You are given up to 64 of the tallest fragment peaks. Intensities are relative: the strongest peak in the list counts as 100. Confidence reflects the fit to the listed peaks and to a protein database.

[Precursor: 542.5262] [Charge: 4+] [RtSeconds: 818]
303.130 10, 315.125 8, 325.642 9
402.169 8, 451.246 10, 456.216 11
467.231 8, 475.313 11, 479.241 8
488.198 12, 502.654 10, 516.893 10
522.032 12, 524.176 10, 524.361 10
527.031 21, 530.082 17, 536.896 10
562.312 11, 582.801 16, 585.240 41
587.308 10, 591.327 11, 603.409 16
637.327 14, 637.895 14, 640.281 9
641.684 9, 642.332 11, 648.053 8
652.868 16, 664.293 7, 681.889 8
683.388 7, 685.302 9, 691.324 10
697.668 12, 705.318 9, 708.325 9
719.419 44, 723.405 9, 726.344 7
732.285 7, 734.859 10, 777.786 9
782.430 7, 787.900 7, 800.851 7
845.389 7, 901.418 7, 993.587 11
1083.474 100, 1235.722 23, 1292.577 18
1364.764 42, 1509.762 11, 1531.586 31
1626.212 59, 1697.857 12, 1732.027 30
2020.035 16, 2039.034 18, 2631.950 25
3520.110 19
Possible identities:
* (ac)-SDKPDM(ox)AEIEKFDKSKLK [high]
Modified residues: acetylation on the N-terminus and oxidation on M6; Elemental formula: C94H155N23O33S; Calculated mass: 2166.0878 Da; Precursor error: -5.6 ppm; Bond coverage: 9 of 17; Source protein: Thymosin beta-4 (Tmsb4x, P62329); Position in protein: 2-19; Species: Rattus norvegicus; Residues whose order the peaks leave open: S1-D2, K3-P4, I9-E10, K11-D13, S15-K18
Peak labels:
m/z 475.31: y(4)
m/z 603.41: y(5)
m/z 993.59: y(8)
m/z 1235.72: y(10)
m/z 1364.76: y(11)
m/z 1697.86: y(14)
m/z 641.68: y(16)+++
m/z 585.24: b(5)
m/z 732.29: b(6)
m/z 402.17: b(7)++
m/z 2020.04: y(17)-H2O

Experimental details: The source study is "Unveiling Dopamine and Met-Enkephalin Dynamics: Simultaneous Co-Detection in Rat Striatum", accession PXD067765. The sample derives from Rattus norvegicus. The sample: material: striatal slice releasate; extract: C18 microbead capture. The experiment did not involve protease digestion of the sample. Recorded on timsTOF Pro 2.